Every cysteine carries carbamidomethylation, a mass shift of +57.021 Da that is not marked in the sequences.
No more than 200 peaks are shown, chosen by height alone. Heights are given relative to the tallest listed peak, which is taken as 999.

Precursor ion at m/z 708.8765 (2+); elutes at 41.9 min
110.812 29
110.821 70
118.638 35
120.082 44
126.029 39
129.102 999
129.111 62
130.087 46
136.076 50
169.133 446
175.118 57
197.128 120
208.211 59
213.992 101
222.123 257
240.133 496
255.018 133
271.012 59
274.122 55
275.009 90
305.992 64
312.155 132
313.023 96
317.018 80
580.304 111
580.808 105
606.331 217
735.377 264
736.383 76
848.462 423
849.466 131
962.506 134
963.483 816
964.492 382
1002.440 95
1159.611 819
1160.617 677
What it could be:
- EKPVDLQ[Deamidated]NFGLR (0.98)
Theoretical neutral mass: 1415.7409 Da
Precursor mass error: -1.7 ppm
Share of listed intensity explained: 68%
Bond coverage: 6 of 11
From protein: SWI/SNF complex subunit SMARCC1 (SMARCC1, Q92922)
Protein positions: 591-602
Protein's organism: Homo sapiens
Neutral mass: 1415.738 Da
Residues the ladder does not order: E1-K2, P3-V4, N8-L11
Assignments: 1159.61 y10+, 963.48 y8+, 1160.62 y10+ isotope, 240.13 b2-H2O+, 169.13 PV-CO internal, 848.46 y7+, 964.49 y8+ isotope, 735.38 y6+, 606.33 y5+, 312.16 PVD internal, 849.47 y7+ isotope, 197.13 PV internal, 580.30 y10++, 580.81 y10++ isotope, 736.38 y6+ isotope, 175.12 y1+, 120.08 F immonium

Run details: Species: Homo sapiens. Protease: trypsin. Spectra were acquired by HCD fragmentation.